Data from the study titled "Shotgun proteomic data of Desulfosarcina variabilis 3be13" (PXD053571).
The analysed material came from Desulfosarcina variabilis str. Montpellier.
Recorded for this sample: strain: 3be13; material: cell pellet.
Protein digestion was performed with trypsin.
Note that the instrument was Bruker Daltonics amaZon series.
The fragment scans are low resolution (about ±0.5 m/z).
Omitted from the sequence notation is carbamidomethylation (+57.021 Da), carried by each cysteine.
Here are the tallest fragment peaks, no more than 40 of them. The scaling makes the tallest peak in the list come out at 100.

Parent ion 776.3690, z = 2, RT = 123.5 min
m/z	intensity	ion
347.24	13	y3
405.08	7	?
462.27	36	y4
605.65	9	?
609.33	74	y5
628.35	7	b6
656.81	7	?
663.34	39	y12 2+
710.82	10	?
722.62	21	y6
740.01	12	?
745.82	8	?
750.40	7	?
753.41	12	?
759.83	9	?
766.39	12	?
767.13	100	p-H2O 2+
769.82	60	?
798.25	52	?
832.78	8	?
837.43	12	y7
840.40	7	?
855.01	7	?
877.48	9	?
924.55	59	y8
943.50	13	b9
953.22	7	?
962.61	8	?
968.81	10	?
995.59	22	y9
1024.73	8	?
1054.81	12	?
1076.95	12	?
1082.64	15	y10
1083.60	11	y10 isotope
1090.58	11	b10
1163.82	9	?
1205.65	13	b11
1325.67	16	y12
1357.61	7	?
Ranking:
#1 LLDQSASDIFDTAR, probability 0.99
Mods: none; Elemental formula: C66H106N18O25; Precursor error: -22.0 ppm; Matched intensity: 60%; Bonds covered: 9 of 13; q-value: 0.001; From protein: Small ribosomal subunit protein uS10 (rpsJ, A0A5K7Z8V8); Location: 18-31; Order taken from the database: D3-Q4, T12-R14